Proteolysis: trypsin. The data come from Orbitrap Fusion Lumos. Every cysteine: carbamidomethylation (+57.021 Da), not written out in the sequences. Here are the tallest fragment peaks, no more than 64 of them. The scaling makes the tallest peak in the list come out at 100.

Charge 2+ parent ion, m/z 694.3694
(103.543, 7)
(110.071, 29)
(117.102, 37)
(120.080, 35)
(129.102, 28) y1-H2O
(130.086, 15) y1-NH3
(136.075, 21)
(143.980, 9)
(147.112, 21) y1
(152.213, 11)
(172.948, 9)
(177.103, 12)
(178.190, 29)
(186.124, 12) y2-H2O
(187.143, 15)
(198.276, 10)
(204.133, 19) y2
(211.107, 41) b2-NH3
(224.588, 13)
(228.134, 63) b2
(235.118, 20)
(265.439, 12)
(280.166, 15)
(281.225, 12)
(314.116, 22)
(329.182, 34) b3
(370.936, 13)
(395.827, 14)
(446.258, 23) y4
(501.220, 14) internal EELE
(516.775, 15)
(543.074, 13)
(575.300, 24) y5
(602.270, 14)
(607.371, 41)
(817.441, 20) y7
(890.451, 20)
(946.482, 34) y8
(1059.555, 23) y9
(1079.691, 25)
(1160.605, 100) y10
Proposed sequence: VQTLEELEELGK (confidence 0.99)
Modified residues: none | Formula: C60H102N14O23 | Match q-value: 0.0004 | Order taken from the database: V1-Q2, E6-L7, E9-L10